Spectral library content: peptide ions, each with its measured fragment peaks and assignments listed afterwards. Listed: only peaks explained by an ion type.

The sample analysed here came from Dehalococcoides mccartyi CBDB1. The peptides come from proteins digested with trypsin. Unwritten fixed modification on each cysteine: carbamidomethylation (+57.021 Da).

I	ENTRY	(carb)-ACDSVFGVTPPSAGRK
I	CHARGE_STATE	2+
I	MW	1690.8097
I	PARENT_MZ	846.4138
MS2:
{275.081, 15} (b2),
{363.096, 12} (internal CDS),
{390.108, 22} (b3),
{459.130, 43} (b4-H2O),
{477.140, 21} (b4),
{558.198, 53} (b5-H2O),
{576.210, 16} (b5),
{712.411, 100} (y7),
{723.280, 15} (b6),
{813.458, 84} (y8),
{837.902, 25} (precursor-NH3++),
{912.532, 16} (y9),
{969.549, 52} (y10),
{1116.614, 68} (y11)
Match confidence: probable, 90%

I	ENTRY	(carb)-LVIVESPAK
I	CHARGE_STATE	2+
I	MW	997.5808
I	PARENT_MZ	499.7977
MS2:
{129.102, 13} (a1),
{157.097, 26} (b1),
{185.165, 26} (internal VI-CO),
{213.160, 12} (internal VI),
{256.166, 44} (b2),
{315.202, 22} (y3),
{369.250, 15} (b3),
{372.219, 7} (y7++),
{402.234, 18} (y4),
{531.277, 30} (y5),
{630.347, 72} (y6),
{725.427, 5} (y7-H2O),
{743.431, 100} (y7),
{842.499, 28} (y8)
Match confidence: probable, 85%

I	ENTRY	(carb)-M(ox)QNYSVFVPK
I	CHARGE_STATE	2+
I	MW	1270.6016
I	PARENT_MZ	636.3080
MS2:
{147.113, 6} (y1),
{191.049, 21} (b1),
{226.155, 8} (y2-H2O),
{243.109, 7} (internal QN),
{244.166, 100} (y2),
{302.080, 10} (b2-NH3),
{343.234, 12} (y3),
{416.125, 10} (b3-NH3),
{433.152, 7} (b3),
{490.304, 12} (y4),
{532.282, 9} (y9-H2O++),
{579.188, 19} (b4-NH3),
{589.373, 11} (y5),
{596.214, 17} (b4),
{676.403, 22} (y6),
{839.466, 18} (y7),
{953.508, 13} (y8),
{1064.549, 8} (y9-NH3),
{1081.568, 20} (y9)
Match confidence: probable, 90%

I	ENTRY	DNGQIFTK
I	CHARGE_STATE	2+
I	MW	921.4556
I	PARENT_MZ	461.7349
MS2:
{120.081, 12} (imm F),
{129.102, 31} (y1-H2O),
{130.087, 19} (y1-NH3),
{147.113, 31} (y1),
{213.051, 16} (b2-NH3),
{230.077, 27} (b2),
{230.150, 9} (y2-H2O),
{248.161, 57} (y2),
{269.088, 18} (b3-H2O),
{287.099, 17} (b3),
{395.229, 62} (y3),
{398.131, 20} (b4-NH3),
{508.314, 46} (y4),
{619.348, 10} (y5-NH3),
{636.372, 12} (y5),
{693.394, 100} (y6)
Match confidence: secure, 99%

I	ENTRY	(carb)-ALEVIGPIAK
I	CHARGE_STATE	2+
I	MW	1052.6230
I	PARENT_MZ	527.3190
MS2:
{130.086, 2} (y1-NH3),
{147.113, 4} (y1),
{157.134, 13} (internal IA-CO),
{185.129, 10} (internal IA),
{200.139, 9} (a2),
{201.124, 5} (y2-NH3),
{211.108, 2} (internal EV-H2O),
{215.139, 9} (internal LE-CO),
{218.150, 15} (y2),
{228.134, 43} (b2),
{229.118, 2} (internal EV),
{243.134, 23} (internal LE),
{268.166, 4} (internal IGP),
{299.699, 3} (y6++),
{329.182, 4} (a3),
{339.202, 8} (internal GPIA),
{342.202, 6} (internal LEV),
{357.177, 89} (b3),
{381.250, 2} (internal IGPI),
{428.287, 22} (y4),
{456.245, 35} (b4),
{470.297, 2} (y9++),
{485.309, 98} (y5),
{569.333, 3} (b5),
{598.393, 100} (y6),
{697.462, 89} (y7),
{808.492, 9} (y8-H2O),
{826.504, 69} (y8),
{939.589, 12} (y9)
Match confidence: probable, 85%